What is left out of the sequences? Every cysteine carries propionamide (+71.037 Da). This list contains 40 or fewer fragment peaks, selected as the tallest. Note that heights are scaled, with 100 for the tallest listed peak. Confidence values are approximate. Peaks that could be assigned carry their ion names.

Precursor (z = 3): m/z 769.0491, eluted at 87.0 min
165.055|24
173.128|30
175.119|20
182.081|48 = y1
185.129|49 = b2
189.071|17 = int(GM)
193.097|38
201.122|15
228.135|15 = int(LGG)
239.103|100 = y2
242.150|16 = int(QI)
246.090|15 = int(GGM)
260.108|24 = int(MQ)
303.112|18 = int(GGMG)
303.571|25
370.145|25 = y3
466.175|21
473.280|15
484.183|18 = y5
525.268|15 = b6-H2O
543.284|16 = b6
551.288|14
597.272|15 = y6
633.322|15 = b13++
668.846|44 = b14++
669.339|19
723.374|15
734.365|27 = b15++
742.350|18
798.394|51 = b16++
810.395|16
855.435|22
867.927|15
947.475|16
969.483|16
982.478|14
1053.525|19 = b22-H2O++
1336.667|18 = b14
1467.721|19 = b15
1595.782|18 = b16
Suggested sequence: LAASEAATAITHQAMQILGGMGY
ID confidence: very strong, 99%
Theoretical neutral mass: 2304.1242 Da
Matched intensity: 63%
Cleavages seen: 11 of 22
From protein: Short-chain specific acyl-CoA dehydrogenase, mitochondrial (ACADS, Q3ZBF6)
Residues: 350-372
Taxon: Bos taurus
Peptide ends: one end was not made by the enzyme

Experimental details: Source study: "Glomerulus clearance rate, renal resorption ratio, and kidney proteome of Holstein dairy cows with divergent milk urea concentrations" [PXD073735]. Species: Bos taurus. Sample details: strain: German Holstein; material: kidney cortex and medulla; medium: total mixed ration, 15% crude protein. Enzymatic digestion was performed using trypsin. Run on Q Exactive HF.